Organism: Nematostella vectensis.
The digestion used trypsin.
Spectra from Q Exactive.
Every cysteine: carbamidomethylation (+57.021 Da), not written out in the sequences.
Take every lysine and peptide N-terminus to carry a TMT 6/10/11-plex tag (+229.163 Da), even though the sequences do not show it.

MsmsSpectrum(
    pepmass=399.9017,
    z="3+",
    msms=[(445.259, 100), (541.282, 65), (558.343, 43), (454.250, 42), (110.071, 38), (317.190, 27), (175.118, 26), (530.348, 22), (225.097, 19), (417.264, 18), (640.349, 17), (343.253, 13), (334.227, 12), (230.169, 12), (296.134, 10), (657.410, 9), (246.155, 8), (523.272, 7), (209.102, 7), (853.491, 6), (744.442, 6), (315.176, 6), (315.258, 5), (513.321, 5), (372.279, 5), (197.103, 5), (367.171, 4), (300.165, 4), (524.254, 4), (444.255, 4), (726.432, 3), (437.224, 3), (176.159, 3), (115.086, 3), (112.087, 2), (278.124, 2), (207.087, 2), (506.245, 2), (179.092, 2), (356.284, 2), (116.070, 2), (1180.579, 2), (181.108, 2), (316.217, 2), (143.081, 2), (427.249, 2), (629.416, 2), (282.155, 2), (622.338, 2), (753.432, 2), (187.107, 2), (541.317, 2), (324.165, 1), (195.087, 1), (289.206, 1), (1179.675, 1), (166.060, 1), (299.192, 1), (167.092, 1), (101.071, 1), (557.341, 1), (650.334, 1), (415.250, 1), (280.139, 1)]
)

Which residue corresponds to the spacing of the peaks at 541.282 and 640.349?
Gap: 99.067 | Match: valine (V) | Residue mass: 99.068

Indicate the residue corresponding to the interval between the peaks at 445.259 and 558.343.
They sit 113.084 apart, and that matches leucine or isoleucine (L/I) (residue mass 113.084).

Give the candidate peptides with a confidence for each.
SQIVSHAAR
Estimated confidence: 99%

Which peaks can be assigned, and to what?
immonium Q at 101.071; immonium H at 110.071; immonium R-NH3 at 112.087; int. AA-CO at 115.086; int. AA at 143.081; y1 at 175.118; int. HA-CO at 181.108; int. VS at 187.107; int. SH-CO at 197.103; int. SH-H2O at 207.087; int. HA at 209.102; int. SH at 225.097; tag ion at 230.169; y2 at 246.155; int. SHA-H2O at 278.124; int. HAA at 280.139; a1 at 289.206; int. SHA at 296.134; y3-NH3 at 300.165; y3 at 317.190; int. VSH at 324.165; int. SHAA at 367.171; a2 at 417.264; b2-H2O at 427.249; y4-NH3 at 437.224; b2 at 445.259; y4 at 454.250; y5-H2O at 523.272; y5-NH3 at 524.254; a3 at 530.348; y5 at 541.282; b3-NH3 at 541.317; b3 at 558.343; y6-H2O at 622.338; a4 at 629.416; y6 at 640.349; b4 at 657.410; b5-H2O at 726.432; b5 at 744.442; y7 at 753.432